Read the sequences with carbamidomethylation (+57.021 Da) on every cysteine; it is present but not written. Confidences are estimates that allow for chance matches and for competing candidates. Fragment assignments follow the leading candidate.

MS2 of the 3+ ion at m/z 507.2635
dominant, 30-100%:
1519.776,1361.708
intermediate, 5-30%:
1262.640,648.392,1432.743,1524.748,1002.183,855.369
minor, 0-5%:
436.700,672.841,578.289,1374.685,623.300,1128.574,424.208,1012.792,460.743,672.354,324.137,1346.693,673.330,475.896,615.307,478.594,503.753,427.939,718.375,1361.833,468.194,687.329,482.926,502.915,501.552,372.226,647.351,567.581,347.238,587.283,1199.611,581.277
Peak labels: {"y5": 648.39, "y10": 1262.64, "y11": 1361.71, "y12": 1432.74, "b8 2+": 436.70, "b10 2+": 587.28, "y11-H2O 2+": 672.35, "y11-NH3 2+": 672.84, "b8-NH3": 855.37, "prec": 1519.78}
Putative IDs: {"SAVGHEYQSK(hib)LSK": "75%", "SAVGHEYQSKLSK(hib)": "15%"}
Protein match: Src substrate cortactin (Cttn, Q60598)
Position in protein: 98-110

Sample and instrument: The specimen is from Mus musculus. Sample details: material: kidney. The digestion used trypsin. Instrument = timsTOF Pro. Multiply charged fragments may be listed at their singly charged m/z, since the data were charge-deconvoluted.